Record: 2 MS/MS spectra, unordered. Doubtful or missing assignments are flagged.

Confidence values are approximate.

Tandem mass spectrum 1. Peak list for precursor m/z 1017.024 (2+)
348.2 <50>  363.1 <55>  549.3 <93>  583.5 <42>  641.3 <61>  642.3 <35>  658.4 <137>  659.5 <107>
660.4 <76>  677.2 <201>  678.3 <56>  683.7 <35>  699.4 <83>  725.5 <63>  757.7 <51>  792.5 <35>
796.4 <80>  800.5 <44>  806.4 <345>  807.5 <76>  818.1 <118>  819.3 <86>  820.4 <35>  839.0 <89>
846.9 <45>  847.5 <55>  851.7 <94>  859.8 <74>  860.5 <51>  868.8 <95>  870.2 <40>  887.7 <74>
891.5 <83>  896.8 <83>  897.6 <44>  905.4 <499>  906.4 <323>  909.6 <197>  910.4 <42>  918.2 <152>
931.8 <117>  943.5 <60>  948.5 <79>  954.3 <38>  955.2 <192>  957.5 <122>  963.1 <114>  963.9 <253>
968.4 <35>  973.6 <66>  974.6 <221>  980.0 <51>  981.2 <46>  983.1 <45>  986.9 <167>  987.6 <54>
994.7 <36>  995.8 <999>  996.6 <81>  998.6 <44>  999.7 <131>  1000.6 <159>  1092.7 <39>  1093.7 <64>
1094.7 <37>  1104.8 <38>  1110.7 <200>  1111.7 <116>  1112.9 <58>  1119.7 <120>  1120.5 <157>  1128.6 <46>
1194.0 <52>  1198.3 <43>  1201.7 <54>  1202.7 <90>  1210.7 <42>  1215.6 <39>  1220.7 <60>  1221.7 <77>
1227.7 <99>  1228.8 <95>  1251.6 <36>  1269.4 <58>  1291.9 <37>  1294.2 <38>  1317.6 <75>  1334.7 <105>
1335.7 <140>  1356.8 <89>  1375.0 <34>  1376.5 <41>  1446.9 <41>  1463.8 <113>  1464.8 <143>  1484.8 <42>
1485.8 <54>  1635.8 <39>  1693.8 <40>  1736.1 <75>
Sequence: VVVTK(+43.01)ENTTIVEGAGETDK
Conf.: low, 55%
Next best: (+43.01)-VVVTKENTTIVEGAGETDK [very low, 35%]
Fragment assignments for the first candidate:
ion	m/z
y(3)	363.1
y(5)	549.3
b(6)	699.4
b(7)-NH3	796.4
y(8)	806.4
y(8) 13C	807.5
y(15)++	818.1
y(16)++	868.8
b(8)-NH3	897.6
y(9)	905.4
y(9) 13C	906.4
y(17)++	918.2
a(9)	987.6
b(9)-NH3	998.6
y(10)-H2O	1000.6
b(10)-H2O	1110.7
y(11)	1119.7
b(10)	1128.6
y(12)-H2O	1202.7
b(11)-NH3	1210.7
y(12)	1220.7
b(11)	1227.7
b(11) 13C	1228.8
y(13)-NH3	1317.6
y(13)	1334.7
b(12)	1356.8
y(14)	1463.8
b(14)	1484.8

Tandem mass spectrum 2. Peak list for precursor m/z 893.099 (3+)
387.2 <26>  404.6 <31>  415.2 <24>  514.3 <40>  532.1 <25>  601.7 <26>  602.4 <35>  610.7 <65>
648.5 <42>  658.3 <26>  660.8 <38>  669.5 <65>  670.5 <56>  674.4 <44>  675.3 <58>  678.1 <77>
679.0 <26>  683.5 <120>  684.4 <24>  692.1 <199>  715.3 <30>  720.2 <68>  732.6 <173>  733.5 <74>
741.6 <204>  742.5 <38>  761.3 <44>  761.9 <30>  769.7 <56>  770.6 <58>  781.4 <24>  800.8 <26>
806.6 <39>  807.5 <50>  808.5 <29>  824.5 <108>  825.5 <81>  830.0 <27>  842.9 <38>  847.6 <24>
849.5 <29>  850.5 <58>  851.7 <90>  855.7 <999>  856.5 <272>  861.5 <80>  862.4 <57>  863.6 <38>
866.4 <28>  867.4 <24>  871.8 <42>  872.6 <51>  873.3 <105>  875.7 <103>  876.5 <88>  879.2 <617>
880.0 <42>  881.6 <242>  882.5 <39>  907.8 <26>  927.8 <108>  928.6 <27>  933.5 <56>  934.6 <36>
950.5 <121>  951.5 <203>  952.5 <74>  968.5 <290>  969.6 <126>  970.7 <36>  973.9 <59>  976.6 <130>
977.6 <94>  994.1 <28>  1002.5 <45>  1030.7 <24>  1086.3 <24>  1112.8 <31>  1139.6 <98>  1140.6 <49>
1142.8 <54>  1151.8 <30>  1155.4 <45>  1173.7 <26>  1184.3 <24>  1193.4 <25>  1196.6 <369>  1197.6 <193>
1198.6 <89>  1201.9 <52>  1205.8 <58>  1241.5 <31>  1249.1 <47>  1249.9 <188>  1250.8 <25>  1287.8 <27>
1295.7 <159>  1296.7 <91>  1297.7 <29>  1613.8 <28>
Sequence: (+43.01)-HSTSRLVGSPPGYVGYDEGGQLTEK
Conf.: moderate, 80%
Next best: none
Fragment assignments:
ion	m/z
y(12)++	648.5
b(13)++	692.1
y(7)	732.6
y(7) 13C	733.5
b(14)++	741.6
b(7)-H2O	806.6
b(7)	824.5
b(16)++	851.7
y(16)++	855.7
y(8)	861.5
y(8) 13C	862.4
b(8)	881.6
b(8) 13C	882.5
y(18)++	927.8
b(9)-H2O	950.5
b(9)-NH3	951.5
b(9)-NH3 13C	952.5
y(9)	976.6
y(9) 13C	977.6
b(20)++	1030.7
y(10)	1139.6
y(10) 13C	1140.6
y(11)	1196.6
y(11) 13C	1197.6
y(23)++	1205.8
y(12)	1295.7
y(12) 13C	1296.7

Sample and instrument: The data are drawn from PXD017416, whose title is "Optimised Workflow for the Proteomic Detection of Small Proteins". The specimen is from Bacillus subtilis subsp. subtilis str. 168. Experimental condition: strain: 168 trp+; material: cells; extract: Lys-C digest; method: LTQ Orbitrap Elite, CID. Acquired with CID fragmentation. The fragment scans are low resolution (about ±0.5 m/z).